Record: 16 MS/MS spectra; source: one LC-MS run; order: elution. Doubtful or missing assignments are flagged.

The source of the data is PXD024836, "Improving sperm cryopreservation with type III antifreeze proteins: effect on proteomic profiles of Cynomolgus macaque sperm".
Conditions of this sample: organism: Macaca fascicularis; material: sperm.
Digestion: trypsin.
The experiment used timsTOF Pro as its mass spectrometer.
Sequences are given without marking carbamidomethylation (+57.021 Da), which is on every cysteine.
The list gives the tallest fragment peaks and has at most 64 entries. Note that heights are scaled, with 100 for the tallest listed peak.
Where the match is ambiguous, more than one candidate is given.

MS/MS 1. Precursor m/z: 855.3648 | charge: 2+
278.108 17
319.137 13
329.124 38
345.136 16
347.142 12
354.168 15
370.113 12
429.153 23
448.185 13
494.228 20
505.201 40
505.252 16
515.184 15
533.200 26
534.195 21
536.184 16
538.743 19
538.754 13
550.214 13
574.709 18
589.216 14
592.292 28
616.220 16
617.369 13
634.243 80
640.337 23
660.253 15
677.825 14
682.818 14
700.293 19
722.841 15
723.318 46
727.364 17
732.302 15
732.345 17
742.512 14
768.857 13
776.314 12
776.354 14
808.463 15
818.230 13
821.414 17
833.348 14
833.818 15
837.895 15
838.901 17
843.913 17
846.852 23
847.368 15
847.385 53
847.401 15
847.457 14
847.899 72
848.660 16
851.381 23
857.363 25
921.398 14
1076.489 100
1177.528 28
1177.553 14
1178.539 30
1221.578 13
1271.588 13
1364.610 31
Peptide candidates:
  CSVN(+0.98)ATPQQMSQTEK | 0.70
  something else | 0.30
Assignments:
* 505.252 = y4+
* 592.292 = y5+
* 851.381 = y7+
* 1076.489 = y9+
* 538.754 = y9++
* 1177.553 = y10+
* 347.142 = b3+
* 533.200 = b5+
* 634.243 = b6+
* 722.841 = y13-H2O++
* 329.124 = b3-H2O+
* 515.184 = b5-H2O+
* 846.852 = parent-NH3++
* 448.185 = MSQT internal

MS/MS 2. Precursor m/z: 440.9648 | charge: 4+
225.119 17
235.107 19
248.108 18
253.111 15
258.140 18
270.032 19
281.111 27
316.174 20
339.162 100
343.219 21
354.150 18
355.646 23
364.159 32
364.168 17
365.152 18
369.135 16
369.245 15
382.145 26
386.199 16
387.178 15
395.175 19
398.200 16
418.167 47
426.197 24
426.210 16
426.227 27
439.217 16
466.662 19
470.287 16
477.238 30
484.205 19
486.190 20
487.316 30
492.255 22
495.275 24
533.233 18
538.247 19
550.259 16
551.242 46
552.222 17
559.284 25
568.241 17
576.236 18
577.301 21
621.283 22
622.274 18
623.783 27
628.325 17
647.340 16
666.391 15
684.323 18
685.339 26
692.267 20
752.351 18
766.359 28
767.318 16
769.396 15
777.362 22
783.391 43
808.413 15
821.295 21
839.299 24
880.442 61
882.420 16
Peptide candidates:
  QD(-18.01)LPDAMKPHEIQEK | 0.20
  QDLPD(-18.01)AMKPHEIQEK | 0.15
  something else | 0.65
Assignments for the first candidate:
* 783.391 = y6+
* 880.442 = y7+
* 339.162 = b3+
* 551.242 = b5+
* 622.274 = b6+
* 258.140 = y2-H2O+
* 386.199 = y3-H2O+
* 628.325 = y5-H2O+
* 766.359 = y6-NH3+
* 533.233 = b5-H2O+
* 364.159 = PHE internal
* 477.238 = PHEI internal

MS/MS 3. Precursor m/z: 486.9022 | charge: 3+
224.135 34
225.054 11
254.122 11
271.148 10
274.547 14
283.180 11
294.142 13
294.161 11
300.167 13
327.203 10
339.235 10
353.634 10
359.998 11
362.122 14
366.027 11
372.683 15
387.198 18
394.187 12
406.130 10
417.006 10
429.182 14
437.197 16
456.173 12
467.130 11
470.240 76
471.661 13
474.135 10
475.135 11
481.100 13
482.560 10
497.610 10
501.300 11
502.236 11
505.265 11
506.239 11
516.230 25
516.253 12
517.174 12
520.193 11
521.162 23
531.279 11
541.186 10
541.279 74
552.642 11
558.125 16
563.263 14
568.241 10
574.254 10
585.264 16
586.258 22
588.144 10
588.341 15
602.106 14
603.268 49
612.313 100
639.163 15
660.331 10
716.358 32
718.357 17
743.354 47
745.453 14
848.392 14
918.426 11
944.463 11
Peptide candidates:
  QLYES(-18.01)LMAAHASR | 0.50
  QLYE(-18.01)SLMAAHASR | 0.35
Assignments for the first candidate:
* 470.240 = y4+
* 541.279 = y5+
* 271.148 = y5++
* 612.313 = y6+
* 743.354 = y7+
* 603.268 = b5+
* 716.358 = b6+
* 918.426 = b8+
* 224.135 = b2-H2O+
* 387.198 = b3-H2O+
* 516.230 = b4-H2O+
* 585.264 = b5-H2O+

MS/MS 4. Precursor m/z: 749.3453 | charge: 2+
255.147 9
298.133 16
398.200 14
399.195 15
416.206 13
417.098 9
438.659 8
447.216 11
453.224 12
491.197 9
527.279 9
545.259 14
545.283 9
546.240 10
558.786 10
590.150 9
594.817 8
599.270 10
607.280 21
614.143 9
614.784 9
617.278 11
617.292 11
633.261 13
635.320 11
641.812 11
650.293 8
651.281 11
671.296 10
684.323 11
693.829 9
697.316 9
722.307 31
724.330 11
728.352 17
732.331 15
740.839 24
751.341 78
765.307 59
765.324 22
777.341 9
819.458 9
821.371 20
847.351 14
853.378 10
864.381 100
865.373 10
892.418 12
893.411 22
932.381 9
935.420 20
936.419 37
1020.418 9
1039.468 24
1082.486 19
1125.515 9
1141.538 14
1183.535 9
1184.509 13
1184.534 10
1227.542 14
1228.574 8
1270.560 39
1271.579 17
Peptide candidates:
  NLSTFAVDGK(+43.01)DCK | 0.65
  NLSTFAVDGKDCK(+43.01) | 0.25
Assignments for the first candidate:
* 650.293 = y5+
* 765.324 = y6+
* 864.381 = y7+
* 935.420 = y8+
* 1082.486 = y9+
* 1183.535 = y10+
* 1270.560 = y11+
* 416.206 = b4+
* 633.261 = y5-NH3+
* 847.351 = y7-NH3+
* 298.133 = b3-NH3+
* 398.200 = b4-H2O+
* 545.259 = b5-H2O+
* 617.292 = b6-NH3+
* 740.839 = parent-NH3++
* 1184.534 = y10+ 13C

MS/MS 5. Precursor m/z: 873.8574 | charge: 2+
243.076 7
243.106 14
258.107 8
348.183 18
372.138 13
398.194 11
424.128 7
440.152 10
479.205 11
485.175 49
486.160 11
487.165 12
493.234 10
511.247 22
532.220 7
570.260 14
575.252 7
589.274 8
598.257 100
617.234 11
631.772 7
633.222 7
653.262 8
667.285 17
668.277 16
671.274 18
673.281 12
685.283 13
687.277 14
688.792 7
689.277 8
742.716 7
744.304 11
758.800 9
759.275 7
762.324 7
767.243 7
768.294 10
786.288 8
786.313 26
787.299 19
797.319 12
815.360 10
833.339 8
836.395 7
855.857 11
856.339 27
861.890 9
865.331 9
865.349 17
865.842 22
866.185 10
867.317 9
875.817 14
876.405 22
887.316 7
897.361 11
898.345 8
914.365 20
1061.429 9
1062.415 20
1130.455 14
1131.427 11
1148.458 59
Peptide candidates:
  EMQN(-17.03)LSFQDCYSNK | 0.20
  EMQ(-17.03)NLSFQDCYSNK | 0.15
  something else | 0.65
Assignments for the first candidate:
* 348.183 = y3+
* 511.247 = y4+
* 671.274 = y5+
* 786.313 = y6+
* 914.365 = y7+
* 1061.429 = y8+
* 1148.458 = y9+
* 486.160 = b4+
* 833.339 = b7+
* 493.234 = y4-H2O+
* 653.262 = y5-H2O+
* 768.294 = y6-H2O+
* 1130.455 = y9-H2O+
* 1131.427 = y9-NH3+
* 243.076 = b2-H2O+
* 668.277 = b6-H2O+
* 865.349 = parent-NH3++

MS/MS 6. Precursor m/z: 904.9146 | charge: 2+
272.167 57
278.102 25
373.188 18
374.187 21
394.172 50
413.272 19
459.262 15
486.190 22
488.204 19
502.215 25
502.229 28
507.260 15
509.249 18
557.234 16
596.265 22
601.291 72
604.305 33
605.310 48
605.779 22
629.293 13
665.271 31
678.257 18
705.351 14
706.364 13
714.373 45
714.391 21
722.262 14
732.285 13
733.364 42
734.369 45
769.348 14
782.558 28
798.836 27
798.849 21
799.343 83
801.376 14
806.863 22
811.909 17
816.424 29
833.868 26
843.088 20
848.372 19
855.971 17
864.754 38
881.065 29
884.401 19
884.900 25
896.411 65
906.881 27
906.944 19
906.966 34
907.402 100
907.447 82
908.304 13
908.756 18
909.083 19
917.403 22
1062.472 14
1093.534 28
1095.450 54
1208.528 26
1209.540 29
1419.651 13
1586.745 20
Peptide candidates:
  IVCEVLSCDHN(-17.03)GGLPR | 0.70
  something else | 0.30
Assignments:
* 272.167 = y2+
* 733.364 = y7+
* 1095.450 = y10+
* 1208.528 = y11+
* 798.849 = y14++
* 848.372 = y15++
* 373.188 = b3+
* 502.229 = b4+
* 601.291 = b5+
* 714.391 = b6+
* 769.348 = b14++
* 596.265 = y11-NH3++
* 1419.651 = y13-NH3+
* 896.411 = parent-NH3++
* 1209.540 = y11+ 13C

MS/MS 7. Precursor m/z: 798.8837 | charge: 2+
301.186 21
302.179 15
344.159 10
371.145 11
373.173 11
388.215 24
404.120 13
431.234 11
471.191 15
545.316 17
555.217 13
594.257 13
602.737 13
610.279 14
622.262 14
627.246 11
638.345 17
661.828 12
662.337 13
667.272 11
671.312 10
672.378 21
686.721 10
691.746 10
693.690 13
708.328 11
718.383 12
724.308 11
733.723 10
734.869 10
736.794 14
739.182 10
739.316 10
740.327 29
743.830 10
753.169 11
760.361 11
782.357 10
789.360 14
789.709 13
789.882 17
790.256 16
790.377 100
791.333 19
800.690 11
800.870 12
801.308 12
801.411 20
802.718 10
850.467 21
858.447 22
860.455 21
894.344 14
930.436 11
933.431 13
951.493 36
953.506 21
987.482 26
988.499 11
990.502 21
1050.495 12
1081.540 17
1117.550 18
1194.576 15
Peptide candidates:
  CLQNETYSVLSPGK at M+1 | 0.25
  QQE(-18.01)LEEWQLQQR | 0.20
  QQELE(-18.01)EWQLQQR | 0.15
  something else | 0.40
Assignments for the first candidate:
* 301.186 = y3+
* 388.215 = y4+
* 850.467 = y8+
* 661.828 = y12++
* 718.383 = y13++
* 627.246 = b5-H2O+
* 789.882 = parent-NH3++
* 790.377 = parent-NH3++ 13C

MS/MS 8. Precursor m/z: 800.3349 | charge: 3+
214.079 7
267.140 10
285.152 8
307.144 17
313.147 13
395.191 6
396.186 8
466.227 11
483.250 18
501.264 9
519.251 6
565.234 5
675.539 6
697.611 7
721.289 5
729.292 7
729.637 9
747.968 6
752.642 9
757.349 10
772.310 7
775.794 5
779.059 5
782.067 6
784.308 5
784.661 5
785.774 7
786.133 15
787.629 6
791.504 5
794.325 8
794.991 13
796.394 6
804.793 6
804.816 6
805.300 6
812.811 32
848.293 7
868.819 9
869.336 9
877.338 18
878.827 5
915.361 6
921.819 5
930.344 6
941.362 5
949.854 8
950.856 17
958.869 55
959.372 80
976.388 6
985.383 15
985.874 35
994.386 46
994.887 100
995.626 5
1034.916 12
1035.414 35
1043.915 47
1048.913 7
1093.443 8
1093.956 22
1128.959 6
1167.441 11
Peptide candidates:
  GS(-18.01)SVVAYEGQSWHDYCFHCK | 0.20
  GSS(-18.01)VVAYEGQSWHDYCFHCK | 0.20
  something else | 0.60
Assignments for the first candidate:
* 307.144 = y2+
* 784.308 = y11++
* 812.811 = y12++
* 877.338 = y13++
* 958.869 = y14++
* 994.386 = y15++
* 1043.915 = y16++
* 1093.443 = y17++
* 214.079 = b3+
* 313.147 = b4+
* 483.250 = b6+
* 775.794 = y11-NH3++
* 868.819 = y13-NH3++
* 949.854 = y14-H2O++
* 985.383 = y15-H2O++
* 985.874 = y15-NH3++
* 1034.916 = y16-H2O++
* 1035.414 = y16-NH3++
* 757.349 = b8-H2O+
* 285.152 = a4+
* 794.325 = parent-H2O+++
* 959.372 = y14++ 13C
* 994.887 = y15++ 13C

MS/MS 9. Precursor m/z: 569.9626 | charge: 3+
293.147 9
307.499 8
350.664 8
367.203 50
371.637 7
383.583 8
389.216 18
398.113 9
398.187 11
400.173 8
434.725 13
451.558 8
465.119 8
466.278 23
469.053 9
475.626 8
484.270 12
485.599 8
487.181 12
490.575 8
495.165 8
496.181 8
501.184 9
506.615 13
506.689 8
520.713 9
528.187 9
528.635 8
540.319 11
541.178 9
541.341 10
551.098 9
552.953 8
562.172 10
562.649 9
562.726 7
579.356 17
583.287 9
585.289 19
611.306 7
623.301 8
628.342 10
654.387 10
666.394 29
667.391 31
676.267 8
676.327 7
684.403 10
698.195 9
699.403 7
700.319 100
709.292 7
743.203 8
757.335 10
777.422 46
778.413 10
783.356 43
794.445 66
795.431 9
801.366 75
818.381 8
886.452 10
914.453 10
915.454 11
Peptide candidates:
  LRDAEDTLQSLVHT(-18.01)K | 0.80
  something else | 0.20
Assignments:
* 367.203 = y3+
* 466.278 = y4+
* 579.356 = y5+
* 666.394 = y6+
* 794.445 = y7+
* 585.289 = b5+
* 293.147 = b5++
* 700.319 = b6+
* 350.664 = b6++
* 801.366 = b7+
* 914.453 = b8+
* 777.422 = y7-NH3+
* 389.216 = y7-NH3++
* 783.356 = b7-H2O+
* 886.452 = a8+
* 915.454 = b8+ 13C

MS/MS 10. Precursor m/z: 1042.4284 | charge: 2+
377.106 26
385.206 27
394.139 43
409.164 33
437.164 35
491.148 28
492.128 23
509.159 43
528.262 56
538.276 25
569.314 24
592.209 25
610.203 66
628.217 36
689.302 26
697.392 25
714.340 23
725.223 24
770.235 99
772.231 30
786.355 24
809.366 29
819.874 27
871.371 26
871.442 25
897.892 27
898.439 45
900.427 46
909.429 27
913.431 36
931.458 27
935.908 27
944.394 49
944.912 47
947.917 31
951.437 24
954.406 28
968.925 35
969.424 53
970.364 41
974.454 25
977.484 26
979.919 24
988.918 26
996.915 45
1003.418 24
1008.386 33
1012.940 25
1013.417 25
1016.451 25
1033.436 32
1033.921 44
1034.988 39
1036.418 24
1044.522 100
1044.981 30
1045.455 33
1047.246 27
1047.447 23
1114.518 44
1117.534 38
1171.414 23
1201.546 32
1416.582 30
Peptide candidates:
  LREECPLDTSLCTDTNC | 0.80
  something else | 0.20
Assignments:
* 394.139 = y3+
* 509.159 = y4+
* 610.203 = y5+
* 770.235 = y6+
* 970.364 = y8+
* 898.439 = b7+
* 1114.518 = b9+
* 1201.546 = b10+
* 377.106 = y3-NH3+
* 491.148 = y4-H2O+
* 492.128 = y4-NH3+
* 592.209 = y5-H2O+
* 944.394 = b16-H2O++
* 944.912 = b16-NH3++
* 1033.436 = parent-H2O++
* 1033.921 = parent-NH3++

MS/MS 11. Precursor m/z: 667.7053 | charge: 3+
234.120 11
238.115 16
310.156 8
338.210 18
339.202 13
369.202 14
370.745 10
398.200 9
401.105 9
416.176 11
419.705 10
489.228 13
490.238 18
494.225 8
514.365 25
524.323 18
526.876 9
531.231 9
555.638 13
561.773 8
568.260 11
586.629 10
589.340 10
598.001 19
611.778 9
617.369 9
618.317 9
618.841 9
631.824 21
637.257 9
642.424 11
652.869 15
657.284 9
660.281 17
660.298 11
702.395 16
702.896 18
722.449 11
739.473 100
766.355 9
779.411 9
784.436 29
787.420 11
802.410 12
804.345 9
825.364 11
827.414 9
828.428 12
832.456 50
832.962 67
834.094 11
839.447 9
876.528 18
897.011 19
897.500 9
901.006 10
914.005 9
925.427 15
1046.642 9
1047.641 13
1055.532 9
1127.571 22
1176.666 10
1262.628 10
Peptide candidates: no reliable match

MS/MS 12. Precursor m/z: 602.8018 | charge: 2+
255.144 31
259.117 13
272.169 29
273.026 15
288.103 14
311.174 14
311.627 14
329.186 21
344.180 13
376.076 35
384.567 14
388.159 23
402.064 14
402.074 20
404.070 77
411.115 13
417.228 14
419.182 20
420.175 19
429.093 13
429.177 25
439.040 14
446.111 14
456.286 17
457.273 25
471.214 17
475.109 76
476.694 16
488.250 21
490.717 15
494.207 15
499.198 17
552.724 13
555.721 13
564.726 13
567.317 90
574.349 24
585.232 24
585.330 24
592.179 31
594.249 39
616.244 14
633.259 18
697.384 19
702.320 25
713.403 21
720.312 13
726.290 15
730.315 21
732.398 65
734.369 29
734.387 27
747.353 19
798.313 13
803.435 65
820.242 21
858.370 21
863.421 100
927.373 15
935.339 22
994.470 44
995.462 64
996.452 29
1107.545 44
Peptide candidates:
  PLMECVQVTK | 0.99
Mods: only the fixed ones; Elemental formula: C51H89N13O16S2; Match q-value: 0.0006
Assignments:
* 574.349 = y5+
* 734.387 = y6+
* 863.421 = y7+
* 994.470 = y8+
* 1107.545 = y9+
* 471.214 = b4+
* 730.315 = b6+
* 858.370 = b7+
* 457.273 = y4-H2O+
* 702.320 = a6+

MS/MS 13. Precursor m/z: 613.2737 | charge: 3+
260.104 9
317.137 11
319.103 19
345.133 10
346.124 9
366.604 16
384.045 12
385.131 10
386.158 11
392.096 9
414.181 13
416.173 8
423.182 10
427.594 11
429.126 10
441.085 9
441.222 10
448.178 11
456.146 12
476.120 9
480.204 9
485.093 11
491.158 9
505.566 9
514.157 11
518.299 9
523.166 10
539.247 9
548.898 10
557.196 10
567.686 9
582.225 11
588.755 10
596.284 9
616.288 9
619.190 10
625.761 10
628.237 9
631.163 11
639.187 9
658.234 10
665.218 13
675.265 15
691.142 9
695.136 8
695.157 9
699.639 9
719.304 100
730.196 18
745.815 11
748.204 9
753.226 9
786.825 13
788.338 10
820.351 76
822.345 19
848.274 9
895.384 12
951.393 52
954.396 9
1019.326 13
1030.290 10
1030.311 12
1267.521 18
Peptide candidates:
  ITENIGCVMTGMT(-18.01)ADSR | 0.15
  ITENIGCVMTGMTADS(-18.01)R | 0.10
  ITENIGCVMTGMTAD(-18.01)SR | 0.10
  something else | 0.65
Assignments for the first candidate:
* 719.304 = y7+
* 820.351 = y8+
* 951.393 = y9+
* 1267.521 = y12+
* 625.761 = y12-NH3++

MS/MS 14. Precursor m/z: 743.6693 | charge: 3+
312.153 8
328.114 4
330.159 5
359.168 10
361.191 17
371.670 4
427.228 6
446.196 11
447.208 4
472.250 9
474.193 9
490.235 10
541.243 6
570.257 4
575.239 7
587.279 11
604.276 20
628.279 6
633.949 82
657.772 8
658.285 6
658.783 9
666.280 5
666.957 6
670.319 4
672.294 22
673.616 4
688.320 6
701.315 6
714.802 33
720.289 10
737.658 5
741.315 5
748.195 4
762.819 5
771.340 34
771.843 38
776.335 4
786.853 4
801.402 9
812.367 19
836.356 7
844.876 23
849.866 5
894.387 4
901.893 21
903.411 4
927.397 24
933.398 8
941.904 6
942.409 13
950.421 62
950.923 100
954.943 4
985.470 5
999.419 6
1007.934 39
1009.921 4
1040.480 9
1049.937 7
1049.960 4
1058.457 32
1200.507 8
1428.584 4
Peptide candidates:
  ITDPNFINNCLDAHNEWR | 0.99
Mods: only the fixed ones; Elemental formula: C96H141N29O31S; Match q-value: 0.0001
Assignments:
* 361.191 = y2+
* 490.235 = y3+
* 604.276 = y4+
* 812.367 = y6+
* 927.397 = y7+
* 1040.480 = y8+
* 1200.507 = y9+
* 657.772 = y10++
* 1428.584 = y11+
* 714.802 = y11++
* 771.340 = y12++
* 844.876 = y13++
* 901.893 = y14++
* 950.421 = y15++
* 633.949 = y15+++
* 1007.934 = y16++
* 672.294 = y16+++
* 1058.457 = y17++
* 330.159 = b3+
* 688.320 = b6+
* 801.402 = b7+
* 762.819 = y12-NH3++
* 836.356 = y13-NH3++
* 941.904 = y15-NH3++
* 999.419 = y16-NH3++
* 1049.937 = y17-NH3++
* 312.153 = b3-H2O+
* 737.658 = parent-H2O+++
* 359.168 = PNF internal
* 472.250 = PNFI internal
* 474.193 = DPNF internal
* 771.843 = y12++ 13C
* 950.923 = y15++ 13C

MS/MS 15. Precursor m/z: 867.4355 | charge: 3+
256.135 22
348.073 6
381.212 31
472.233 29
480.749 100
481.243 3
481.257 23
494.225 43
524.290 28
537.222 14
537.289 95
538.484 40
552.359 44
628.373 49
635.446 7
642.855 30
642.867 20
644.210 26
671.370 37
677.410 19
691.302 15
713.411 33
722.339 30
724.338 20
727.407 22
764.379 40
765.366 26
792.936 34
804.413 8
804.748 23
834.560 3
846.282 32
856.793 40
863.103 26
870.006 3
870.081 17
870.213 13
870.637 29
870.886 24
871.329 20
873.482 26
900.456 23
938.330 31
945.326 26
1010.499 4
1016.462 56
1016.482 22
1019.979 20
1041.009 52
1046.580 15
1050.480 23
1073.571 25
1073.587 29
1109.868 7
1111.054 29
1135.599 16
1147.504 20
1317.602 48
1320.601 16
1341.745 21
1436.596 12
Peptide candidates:
  IRPGGVHQDLPLGLMDDIYEFSK | 0.90
Mods: none; Elemental formula: C117H182N30O35S; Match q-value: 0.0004
Assignments:
* 381.212 = y3+
* 1016.462 = y8+
* 1147.504 = y9+
* 1317.602 = y11+
* 764.379 = y13++
* 480.749 = b9++
* 1073.587 = b10+
* 537.289 = b10++
* 727.407 = b14++
* 792.936 = b15++
* 472.233 = b9-NH3++

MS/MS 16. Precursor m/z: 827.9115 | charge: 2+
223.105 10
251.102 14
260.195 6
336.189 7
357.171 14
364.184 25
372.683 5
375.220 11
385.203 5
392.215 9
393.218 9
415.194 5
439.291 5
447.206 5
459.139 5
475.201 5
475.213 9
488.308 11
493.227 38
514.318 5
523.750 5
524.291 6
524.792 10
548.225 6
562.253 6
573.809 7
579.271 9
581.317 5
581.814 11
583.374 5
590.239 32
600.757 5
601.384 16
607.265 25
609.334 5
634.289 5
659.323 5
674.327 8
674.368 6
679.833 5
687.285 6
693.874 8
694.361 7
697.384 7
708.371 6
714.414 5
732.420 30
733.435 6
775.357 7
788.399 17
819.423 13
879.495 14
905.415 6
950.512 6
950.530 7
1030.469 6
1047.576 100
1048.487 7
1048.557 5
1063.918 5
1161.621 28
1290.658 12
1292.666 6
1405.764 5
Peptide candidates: unknown